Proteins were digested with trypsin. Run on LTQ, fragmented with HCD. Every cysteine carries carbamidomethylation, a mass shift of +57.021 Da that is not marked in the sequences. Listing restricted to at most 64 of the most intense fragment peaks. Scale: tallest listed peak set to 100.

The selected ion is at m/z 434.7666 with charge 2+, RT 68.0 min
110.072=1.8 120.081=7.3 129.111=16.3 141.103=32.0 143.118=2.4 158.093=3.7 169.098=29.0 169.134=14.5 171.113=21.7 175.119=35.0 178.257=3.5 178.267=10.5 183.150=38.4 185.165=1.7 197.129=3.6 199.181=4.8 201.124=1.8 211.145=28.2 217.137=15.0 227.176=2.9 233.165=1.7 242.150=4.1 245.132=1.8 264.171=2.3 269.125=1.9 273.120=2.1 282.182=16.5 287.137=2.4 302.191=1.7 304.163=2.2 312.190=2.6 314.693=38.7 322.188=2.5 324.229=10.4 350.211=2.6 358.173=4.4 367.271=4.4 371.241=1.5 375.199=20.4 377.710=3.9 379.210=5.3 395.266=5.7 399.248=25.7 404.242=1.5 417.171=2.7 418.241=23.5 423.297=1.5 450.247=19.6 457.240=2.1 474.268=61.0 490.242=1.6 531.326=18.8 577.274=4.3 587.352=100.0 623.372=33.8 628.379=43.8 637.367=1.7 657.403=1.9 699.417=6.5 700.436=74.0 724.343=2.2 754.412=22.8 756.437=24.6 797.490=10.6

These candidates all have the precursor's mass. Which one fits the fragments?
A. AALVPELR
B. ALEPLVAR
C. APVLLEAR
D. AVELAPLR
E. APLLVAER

E, namely APLLVAER. The b and y ion matches total 3 for A, 4 for B, 7 for C, 4 for D and 11 for E.

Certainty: very high
Annotated peaks:
587.352,y5
700.436,y6
474.268,y4
183.150,int PL-28
175.119,y1
141.103,a2
169.098,b2
211.145,int PL
399.248,y7^2
171.113,int VA
375.199,y3
282.182,b3
797.490,y7
324.229,int PLL
395.266,b4
199.181,int LL-28
358.173,y3-17
367.271,a4
158.093,y1-17
227.176,int LL
287.137,y2-17
143.118,int VA-28
264.171,b3-18
304.163,y2
457.240,y4-17
423.297,int PLLV